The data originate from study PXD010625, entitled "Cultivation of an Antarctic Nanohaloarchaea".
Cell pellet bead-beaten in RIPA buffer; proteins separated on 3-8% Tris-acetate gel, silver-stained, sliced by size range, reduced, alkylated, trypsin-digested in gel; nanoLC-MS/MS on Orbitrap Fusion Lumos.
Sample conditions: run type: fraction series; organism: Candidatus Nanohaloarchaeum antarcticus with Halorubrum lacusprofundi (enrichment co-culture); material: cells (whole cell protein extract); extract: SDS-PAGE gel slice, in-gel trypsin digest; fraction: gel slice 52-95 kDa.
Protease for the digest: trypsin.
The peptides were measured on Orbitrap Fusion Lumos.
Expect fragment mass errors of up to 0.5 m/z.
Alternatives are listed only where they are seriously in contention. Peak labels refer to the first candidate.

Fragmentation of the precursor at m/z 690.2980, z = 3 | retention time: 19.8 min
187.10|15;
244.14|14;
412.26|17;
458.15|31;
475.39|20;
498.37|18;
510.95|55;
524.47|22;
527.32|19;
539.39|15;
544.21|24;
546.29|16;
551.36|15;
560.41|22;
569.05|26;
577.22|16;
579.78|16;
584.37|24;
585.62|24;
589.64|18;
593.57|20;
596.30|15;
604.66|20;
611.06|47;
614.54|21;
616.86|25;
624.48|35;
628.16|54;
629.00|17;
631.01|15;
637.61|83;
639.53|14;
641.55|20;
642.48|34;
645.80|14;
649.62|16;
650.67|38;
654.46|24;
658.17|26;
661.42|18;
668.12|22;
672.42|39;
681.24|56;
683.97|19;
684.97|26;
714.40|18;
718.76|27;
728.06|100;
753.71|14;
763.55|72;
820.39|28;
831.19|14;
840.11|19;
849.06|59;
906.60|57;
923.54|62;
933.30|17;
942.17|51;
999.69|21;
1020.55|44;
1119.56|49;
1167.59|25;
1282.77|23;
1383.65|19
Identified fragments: 498.37 = y4 | 714.40 = y6 | 1167.59 = y11 | 584.37 = y11 2+ | 1383.65 = y13 | 728.06 = y14 2+ | 763.55 = y15 2+ | 820.39 = y16 2+ | 849.06 = y17 2+ | 906.60 = y18 2+ | 604.66 = y18 3+ | 942.17 = y19 2+ | 999.69 = y20 2+ | 187.10 = b2 | 544.21 = b6 | 840.11 = y17-H2O 2+ | 412.26 = b5-H2O | 527.32 = y9 2+ or b6-NH3
Best candidate: ADADGNAATDGGDSHSEHITK
Probability: 99%
Other possibilities: n/a
Modifications: none | Chemical formula: C81H125N27O37 | Theoretical neutral mass: 2067.8730 Da | Mass error: -0.4 ppm | Cleavages seen: 11 of 20 | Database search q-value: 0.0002